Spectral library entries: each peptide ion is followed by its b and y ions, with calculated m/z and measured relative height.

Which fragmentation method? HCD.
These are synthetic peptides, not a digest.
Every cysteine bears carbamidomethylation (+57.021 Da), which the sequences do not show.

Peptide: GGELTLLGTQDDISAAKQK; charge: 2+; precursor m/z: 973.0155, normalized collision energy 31
• 115.0502 → 4 [b2]
• 244.0928 → 35 [b3]
• 275.1714 → 15 [y2]
• 357.1768 → 27 [b4]
• 403.2664 → 18 [y3]
• 458.2245 → 31 [b5]
• 474.3035 → 20 [y4]
• 571.3086 → 29 [b6]
• 631.3228 → 9 [y12^2]
• 632.3726 → 31 [y6]
• 684.3926 → 18 [b7]
• 687.8648 → 4 [y13^2]
• 744.4069 → 5 [y14^2]
• 745.4567 → 16 [y7]
• 794.9307 → 11 [y15^2]
• 860.4836 → 11 [y8]
• 975.5106 → 16 [y9]
• 1103.5691 → 13 [y10]
• 1204.6168 → 18 [y11]
• 1261.6383 → 100 [y12]
• 1374.7223 → 33 [y13]
• 1487.8064 → 11 [y14]

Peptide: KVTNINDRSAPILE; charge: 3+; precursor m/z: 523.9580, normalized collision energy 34
• 148.0604 → 100 [y1]
• 228.1707 → 6 [b2]
• 261.1445 → 38 [y2]
• 329.2183 → 2 [b3]
• 514.7778 → 4 [b9^2]
• 550.2964 → 62 [b10^2]
• 556.3453 → 2 [b5]
• 598.8228 → 53 [b11^2]
• 655.3647 → 69 [b12^2]
• 711.9068 → 8 [b13^2]
• 785.4516 → 1 [y7]
• 1099.5854 → 5 [b10]
• 1196.6382 → 1 [b11]
• 1309.7223 → 2 [b12]

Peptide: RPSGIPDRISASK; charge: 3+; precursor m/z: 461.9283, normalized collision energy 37
• 147.1128 → 81 [y1]
• 234.1448 → 28 [y2]
• 254.1611 → 7 [b2]
• 305.1819 → 6 [y3]
• 331.2032 → 11 [y6^2]
• 341.1932 → 7 [b3]
• 362.1928 → 2 [b7^2]
• 388.7167 → 2 [y7^2]
• 392.2140 → 9 [y4]
• 398.2146 → 100 [b4]
• 437.2431 → 19 [y8^2]
• 440.2434 → 44 [b8^2]
• 496.7854 → 7 [b9^2]
• 505.2980 → 7 [y5]
• 511.2987 → 65 [b5]
• 522.2958 → 4 [y10^2]
• 540.3015 → 51 [b10^2]
• 565.8118 → 4 [y11^2]
• 575.8200 → 51 [b11^2]
• 614.3383 → 5 [y12^2]
• 619.3360 → 49 [b12^2]
• 661.3992 → 6 [y6]
• 723.3784 → 48 [b7]
• 873.4789 → 42 [y8]
• 1043.5844 → 2 [y10]
• 1130.6165 → 7 [y11]
• 1227.6692 → 2 [y12]